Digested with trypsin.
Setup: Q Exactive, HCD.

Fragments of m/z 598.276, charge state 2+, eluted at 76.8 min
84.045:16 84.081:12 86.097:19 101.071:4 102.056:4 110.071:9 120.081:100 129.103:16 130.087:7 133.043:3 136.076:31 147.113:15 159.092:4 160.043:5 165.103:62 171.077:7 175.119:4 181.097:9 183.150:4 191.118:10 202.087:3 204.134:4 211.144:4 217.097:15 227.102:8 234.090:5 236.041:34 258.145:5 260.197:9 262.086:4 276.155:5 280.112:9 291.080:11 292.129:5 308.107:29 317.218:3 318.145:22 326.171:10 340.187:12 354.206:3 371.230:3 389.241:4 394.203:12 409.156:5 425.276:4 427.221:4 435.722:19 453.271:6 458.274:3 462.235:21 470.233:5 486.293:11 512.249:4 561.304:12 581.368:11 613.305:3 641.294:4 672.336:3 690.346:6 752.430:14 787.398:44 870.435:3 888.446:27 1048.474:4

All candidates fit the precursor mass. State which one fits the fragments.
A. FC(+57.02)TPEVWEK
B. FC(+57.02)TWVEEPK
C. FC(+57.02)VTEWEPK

Result: A, FC(+57.02)TPEVWEK.

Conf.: firm
Peak annotations: 84.045 (E-H2O immonium) | 84.081 (K-NH3 immonium) | 102.056 (E immonium) | 120.081 (F immonium) | 129.103 (y1-H2O) | 130.087 (y1-NH3) | 133.043 (C(cam) immonium) | 147.113 (y1) | 159.092 (W immonium) | 227.102 (int PE) | 234.090 (int C(+57.02)T-CO) | 258.145 (y2-H2O) | 262.086 (int C(+57.02)T) | 276.155 (y2) | 280.112 (a2) | 308.107 (b2) | 326.171 (int PEV) | 394.203 (y6++) | 409.156 (b3) | 427.221 (int TPEV) | 435.722 (y7-H2O++) | 462.235 (y3) | 512.249 (int PEVW) | 561.304 (y4) | 641.294 (int PEVWE) | 672.336 (y5-H2O) | 690.346 (y5) | 787.398 (y6) | 870.435 (y7-H2O) | 888.446 (y7) | 1048.474 (y8)